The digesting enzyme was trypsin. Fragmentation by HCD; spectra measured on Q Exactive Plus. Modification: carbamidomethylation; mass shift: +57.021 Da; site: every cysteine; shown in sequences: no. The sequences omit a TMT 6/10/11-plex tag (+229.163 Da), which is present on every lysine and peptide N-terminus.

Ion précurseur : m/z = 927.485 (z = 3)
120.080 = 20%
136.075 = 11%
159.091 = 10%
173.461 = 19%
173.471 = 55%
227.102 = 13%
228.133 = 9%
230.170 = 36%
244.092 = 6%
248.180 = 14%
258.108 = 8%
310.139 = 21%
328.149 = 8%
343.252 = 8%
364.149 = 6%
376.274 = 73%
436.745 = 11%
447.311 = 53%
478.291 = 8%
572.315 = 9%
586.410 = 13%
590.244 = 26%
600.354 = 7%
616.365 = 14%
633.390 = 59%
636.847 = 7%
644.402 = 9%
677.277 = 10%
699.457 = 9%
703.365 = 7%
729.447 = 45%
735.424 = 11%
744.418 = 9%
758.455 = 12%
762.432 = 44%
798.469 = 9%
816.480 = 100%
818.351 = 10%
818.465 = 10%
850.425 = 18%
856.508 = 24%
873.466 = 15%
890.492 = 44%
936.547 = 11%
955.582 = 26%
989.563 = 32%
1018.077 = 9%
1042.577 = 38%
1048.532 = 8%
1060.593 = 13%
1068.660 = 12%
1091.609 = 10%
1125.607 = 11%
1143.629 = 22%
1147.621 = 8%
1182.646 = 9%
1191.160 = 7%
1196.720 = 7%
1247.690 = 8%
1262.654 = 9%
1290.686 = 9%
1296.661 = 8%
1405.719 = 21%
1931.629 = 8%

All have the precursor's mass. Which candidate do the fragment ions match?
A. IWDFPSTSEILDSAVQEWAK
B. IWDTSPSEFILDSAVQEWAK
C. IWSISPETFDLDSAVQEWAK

Answer: C

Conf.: 0.99
Fragment assignments: 376.274 is y1; 447.311 is y2; 633.390 is y3; 762.432 is y4; 890.492 is y5; 989.563 is y6; 1060.593 is y7; 1147.621 is y8; 1262.654 is y9; 343.252 is b1; 616.365 is b3; 729.447 is b4; 816.480 is b5; 1042.577 is b7; 1143.629 is b8; 1290.686 is b9; 1405.719 is b10; 744.418 is y4-H2O; 873.466 is y5-NH3; 436.745 is y5-H2O++; 798.469 is b5-H2O; 1125.607 is b8-H2O; 227.102 is int(PE); 228.133 is int(VQ); 258.108 is int(QE); 310.139 is int(PET-H2O); 328.149 is int(PET); 364.149 is int(TFD); 590.244 is int(PETFD); 120.080 is imm. F; 159.091 is imm. W; 230.170 is intact tag